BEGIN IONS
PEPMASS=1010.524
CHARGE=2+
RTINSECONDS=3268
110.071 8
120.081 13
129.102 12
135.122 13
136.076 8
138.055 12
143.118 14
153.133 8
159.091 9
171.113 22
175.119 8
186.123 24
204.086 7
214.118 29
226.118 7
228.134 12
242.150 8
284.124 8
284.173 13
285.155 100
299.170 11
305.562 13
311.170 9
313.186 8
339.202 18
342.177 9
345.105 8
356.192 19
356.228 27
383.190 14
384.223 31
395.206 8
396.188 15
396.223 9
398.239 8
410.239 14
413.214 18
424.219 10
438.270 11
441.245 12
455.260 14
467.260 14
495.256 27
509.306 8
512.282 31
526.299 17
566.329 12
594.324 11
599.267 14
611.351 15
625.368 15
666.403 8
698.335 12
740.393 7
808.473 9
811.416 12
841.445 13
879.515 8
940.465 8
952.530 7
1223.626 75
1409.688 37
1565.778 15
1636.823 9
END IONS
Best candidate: AVNVAGVGEPGEVTDVIEMK[Label:13C(6)]
Probability: 99%
Molecular formula: C80[13C]6H144N22O31S
Calculated monoisotopic mass: 2019.0290 Da
Bond coverage: 14 of 19
Protein's organism: Mus musculus
Stretches of unproven order: A1-V2, G8-E9, P10-V13
Fragment ions:
153.133: y1
284.173: y2
413.214: y3
526.299: y4
625.368: y5
740.393: y6
841.445: y7
1223.626: y11
1409.688: y13
1565.778: y15
1636.823: y16
171.113: b2
285.155: b3
384.223: b4
455.260: b5
512.282: b6
611.351: b7
135.122: y1-H2O
395.206: y3-H2O
396.188: y3-NH3
495.256: b6-NH3
594.324: b7-NH3
143.118: a2
356.228: a4
186.123: int(VN-CO)
214.118: int(VN)
228.134: int(VAG)
284.124: int(GEP)
313.186: int(VNV)
342.177: int(NVAG)
383.190: int(VGEP)
599.267: int(PGEVTD)

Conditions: The sample was prepared from Mus musculus. Recorded for this sample: treatment: pulsed SILAC heavy lysine diet. The proteins had been digested by trypsin. Fragmented using HCD.